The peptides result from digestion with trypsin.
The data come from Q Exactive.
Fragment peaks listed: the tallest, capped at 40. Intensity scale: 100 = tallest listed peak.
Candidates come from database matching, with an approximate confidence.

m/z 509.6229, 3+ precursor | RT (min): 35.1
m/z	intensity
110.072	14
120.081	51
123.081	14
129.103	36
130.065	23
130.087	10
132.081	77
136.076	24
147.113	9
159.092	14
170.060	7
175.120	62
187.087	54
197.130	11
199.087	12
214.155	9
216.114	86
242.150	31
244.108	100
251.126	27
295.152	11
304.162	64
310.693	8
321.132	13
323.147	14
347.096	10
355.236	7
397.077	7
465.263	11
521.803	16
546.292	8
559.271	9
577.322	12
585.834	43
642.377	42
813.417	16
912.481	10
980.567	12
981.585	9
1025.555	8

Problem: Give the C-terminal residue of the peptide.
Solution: R, that is, arginine.

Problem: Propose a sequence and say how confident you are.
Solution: GWIQLVQRLEER - secure, 99%

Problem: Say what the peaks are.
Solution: W immonium 159.092 | y1 175.120 | internal IQ-CO 214.155 | a2 216.114 | internal IQ 242.150 | b2 244.108 | y2 304.162 | internal IQL 355.236 | y7++ 465.263 | y8++ 521.803 | y4 546.292 | y9-NH3++ 577.322 | y9++ 585.834 | y10++ 642.377 | y6-NH3 813.417

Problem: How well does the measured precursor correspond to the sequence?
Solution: The calculated m/z equals 509.6194; accordingly, the error equals +6.8 ppm.

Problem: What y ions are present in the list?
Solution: y1, y2, y4, y7, y8, y9 and y10.

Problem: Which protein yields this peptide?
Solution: Uncharacterized protein (NITMOv2_0316, A0A0K2G7A8), residues 55 to 66.